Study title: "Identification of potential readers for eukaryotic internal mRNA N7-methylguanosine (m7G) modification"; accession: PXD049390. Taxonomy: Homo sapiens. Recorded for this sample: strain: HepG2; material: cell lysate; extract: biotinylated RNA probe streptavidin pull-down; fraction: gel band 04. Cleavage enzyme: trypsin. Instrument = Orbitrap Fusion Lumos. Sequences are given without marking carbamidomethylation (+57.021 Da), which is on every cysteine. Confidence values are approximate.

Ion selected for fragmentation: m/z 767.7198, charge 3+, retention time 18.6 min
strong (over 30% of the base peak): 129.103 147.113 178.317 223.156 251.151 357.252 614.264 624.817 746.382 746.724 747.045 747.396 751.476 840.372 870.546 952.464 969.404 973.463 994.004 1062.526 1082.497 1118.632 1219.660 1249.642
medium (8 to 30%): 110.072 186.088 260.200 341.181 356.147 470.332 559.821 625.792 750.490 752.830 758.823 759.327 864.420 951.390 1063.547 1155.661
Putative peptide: HIM[Oxidation]SEPEEITTM[Oxidation]SGQKLPLK (99%)
PTMs: oxidation on M3 and oxidation on M12
Bond coverage: 11 of 19
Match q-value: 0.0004
Protein's organism: Homo sapiens
Observed mass: 2300.138 Da
Residues the ladder does not order: H1-I2, M3-E5, P6-E7, T11-M12, S13-K16
Peaks accounted for: y1 at 147.113, y2 at 260.200, y3 at 357.252, y4 at 470.332, y8 at 870.546, y10 at 1118.632, y10++ at 559.821, y11 at 1219.660, b2 at 251.151, b5 at 614.264, b7 at 840.372, b8 at 969.404, b9 at 1082.497, y1-H2O at 129.103, b8-H2O at 951.390, a2 at 223.156, int GQ at 186.088, int EPE at 356.147, immonium H at 110.072